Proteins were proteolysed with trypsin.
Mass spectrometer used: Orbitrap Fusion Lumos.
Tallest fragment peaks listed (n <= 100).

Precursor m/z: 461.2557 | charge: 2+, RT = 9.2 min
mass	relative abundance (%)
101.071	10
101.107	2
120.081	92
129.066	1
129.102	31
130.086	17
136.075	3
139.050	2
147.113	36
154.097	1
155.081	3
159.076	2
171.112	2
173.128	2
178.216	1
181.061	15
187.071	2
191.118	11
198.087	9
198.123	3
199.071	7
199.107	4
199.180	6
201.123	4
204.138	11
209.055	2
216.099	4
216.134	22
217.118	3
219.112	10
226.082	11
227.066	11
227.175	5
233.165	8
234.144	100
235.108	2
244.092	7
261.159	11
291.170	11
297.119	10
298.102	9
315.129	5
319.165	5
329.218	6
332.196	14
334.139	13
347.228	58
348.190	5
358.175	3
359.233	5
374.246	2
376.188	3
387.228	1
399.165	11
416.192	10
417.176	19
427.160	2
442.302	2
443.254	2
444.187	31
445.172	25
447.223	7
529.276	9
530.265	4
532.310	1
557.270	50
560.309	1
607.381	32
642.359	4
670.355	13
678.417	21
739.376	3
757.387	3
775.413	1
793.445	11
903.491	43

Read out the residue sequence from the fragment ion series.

Charge 2+ and m/z 461.2557 put the neutral mass of the precursor at 920.497 Da.

y-ion series, C-terminus onward, starting at 19.018 (water plus a proton):
y1 147.113: +128.095 = K
y2 234.144: +87.031 = S
y3 347.228: +113.084 = L/I
y5 607.381: +260.153 = a gap, perhaps F + L/I
y6 678.417: +71.036 = A
y7 793.445: +115.028 = D
Last y ion to MH+: 128.06 = Q

The b series goes from the N-terminus, and its starting value is a proton (1.007):
b2 244.092: +243.085 = a gap, perhaps D + Q, or E + N, or G + W
b3 315.129: +71.037 = A

Partial sequence: QDA[260.153]LSK. L stands for leucine or isoleucine, which have the same mass.

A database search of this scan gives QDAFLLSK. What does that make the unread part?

FL weighs 260.152, for the gap of 260.153.
Calculated mass 920.497 Da; observed 920.497 Da.

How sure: 99%
Annotated peaks: 147.113 y1+; 234.144 y2+; 347.228 y3+; 607.381 y5+; 678.417 y6+; 793.445 y7+; 244.092 b2+; 315.129 b3+; 129.102 y1-H2O+; 130.086 y1-NH3+; 216.134 y2-H2O+; 217.118 y2-NH3+; 329.218 y3-H2O+; 442.302 y4-H2O+; 226.082 b2-H2O+; 227.066 b2-NH3+; 297.119 b3-H2O+; 298.102 b3-NH3+; 444.187 b4-H2O+; 445.172 b4-NH3+; 557.270 b5-H2O+; 670.355 b6-H2O+; 757.387 b7-H2O+; 101.071 a1+; 216.099 a2+; 159.076 DA-CO internal; 173.128 LS-CO internal; 187.071 DA internal; 191.118 AF-CO internal; 199.180 LL-CO internal; 201.123 LS internal; 219.112 AF internal; 227.175 LL internal; 233.165 FL-CO internal; 261.159 FL internal; 332.196 AFL internal; 334.139 DAF internal; 374.246 FLL internal; 447.223 DAFL internal; 101.107 imm. K; 120.081 imm. F